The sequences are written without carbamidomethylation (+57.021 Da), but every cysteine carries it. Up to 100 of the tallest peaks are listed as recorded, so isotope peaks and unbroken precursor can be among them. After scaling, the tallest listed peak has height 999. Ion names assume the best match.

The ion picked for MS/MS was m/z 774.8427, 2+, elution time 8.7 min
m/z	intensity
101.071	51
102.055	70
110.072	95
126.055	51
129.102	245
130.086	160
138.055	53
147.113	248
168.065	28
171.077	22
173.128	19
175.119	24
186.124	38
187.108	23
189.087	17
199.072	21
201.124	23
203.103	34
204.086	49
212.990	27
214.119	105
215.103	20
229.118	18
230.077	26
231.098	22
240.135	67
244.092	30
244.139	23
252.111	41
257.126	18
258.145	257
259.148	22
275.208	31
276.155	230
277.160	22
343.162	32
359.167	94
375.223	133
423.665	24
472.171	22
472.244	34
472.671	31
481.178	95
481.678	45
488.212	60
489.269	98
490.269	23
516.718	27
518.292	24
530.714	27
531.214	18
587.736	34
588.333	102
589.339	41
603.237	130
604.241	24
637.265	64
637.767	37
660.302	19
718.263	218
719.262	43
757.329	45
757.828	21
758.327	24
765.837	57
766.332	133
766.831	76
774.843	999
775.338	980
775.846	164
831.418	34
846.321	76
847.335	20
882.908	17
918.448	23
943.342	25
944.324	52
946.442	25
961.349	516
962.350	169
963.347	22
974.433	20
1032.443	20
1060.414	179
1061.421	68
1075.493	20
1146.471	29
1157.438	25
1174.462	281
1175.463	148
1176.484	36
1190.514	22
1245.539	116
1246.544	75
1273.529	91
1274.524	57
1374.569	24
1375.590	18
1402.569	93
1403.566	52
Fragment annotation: y1 at 147.113, y2 at 276.155, y3 at 375.223, y4 at 489.269, y5 at 588.333, y7 at 831.418, y8 at 946.442, y10 at 1190.514, b2 at 244.139, b3 at 359.167, b4 at 488.212, b5 at 603.237, b6 at 718.263, b7 at 846.321, b7++ at 423.665, b8 at 961.349, b8++ at 481.178, b9 at 1060.414, b9++ at 530.714, b10 at 1174.462, b10++ at 587.736, b11 at 1273.529, b11++ at 637.265, b12 at 1402.569, y1-H2O at 129.102, y1-NH3 at 130.086, y2-H2O at 258.145, y4-NH3 at 472.244, y12-H2O at 1374.569, b8-H2O at 943.342, b8-NH3 at 944.324, b8-H2O++ at 472.171, b8-NH3++ at 472.671, b10-NH3 at 1157.438, a10 at 1146.471, a11 at 1245.539, p-H2O++ at 765.837, p-NH3++ at 766.332, p++ at 774.843, internal VN-CO at 186.124, internal DV-CO at 187.108, internal VE-CO at 201.124, internal VN at 214.119, internal DV at 215.103, internal VE at 229.118, internal DQ at 244.092, internal QDV at 343.162, imm Q at 101.071, imm E at 102.055, y2-H2O isotope at 259.148, y2 isotope at 277.160, b8++ isotope at 481.678, y4 isotope at 490.269, b9++ isotope at 531.214, y5 isotope at 589.339, b5 isotope at 604.241, b11++ isotope at 637.767, b6 isotope at 719.262, p-NH3++ isotope at 766.831, p++ isotope at 775.338, p++ 2nd isotope at 775.846, b8 isotope at 962.350, b8 2nd isotope at 963.347, b9 isotope at 1061.421, b10 isotope at 1175.463, a11 isotope at 1246.544, b11 isotope at 1274.524, b12 isotope at 1403.566
Matches:
* RSDEDDQDVNVEK, confident, 99%
Modifications: none
Formula: C60H97N19O29
Theoretical neutral mass: 1547.6700 Da
Matched intensity: 89%
Bond coverage: 11 of 12
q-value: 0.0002
Source protein: Ribosome biogenesis protein SSF2 (SSF2, Q12153)
Protein's organism: Saccharomyces cerevisiae
Precursor neutral mass: 1547.671 Da
Order taken from the database: R1-S2

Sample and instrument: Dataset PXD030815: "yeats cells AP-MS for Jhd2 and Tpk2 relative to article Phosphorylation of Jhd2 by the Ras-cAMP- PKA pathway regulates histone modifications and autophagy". The sample was obtained from Saccharomyces cerevisiae. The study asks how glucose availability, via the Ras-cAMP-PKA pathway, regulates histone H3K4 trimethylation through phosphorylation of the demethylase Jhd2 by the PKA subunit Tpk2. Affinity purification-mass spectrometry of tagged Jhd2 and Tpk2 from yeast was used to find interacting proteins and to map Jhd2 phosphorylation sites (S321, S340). Recorded for this sample: material: affinity-purified protein complexes from cell lysate; medium: YPD rich medium; time: grown to OD600 1.0; extract: anti-FLAG or IgG bead affinity purification, on-bead trypsin digest. The sample was digested using trypsin. MS instrument: Q Exactive HF | fragmentation: HCD.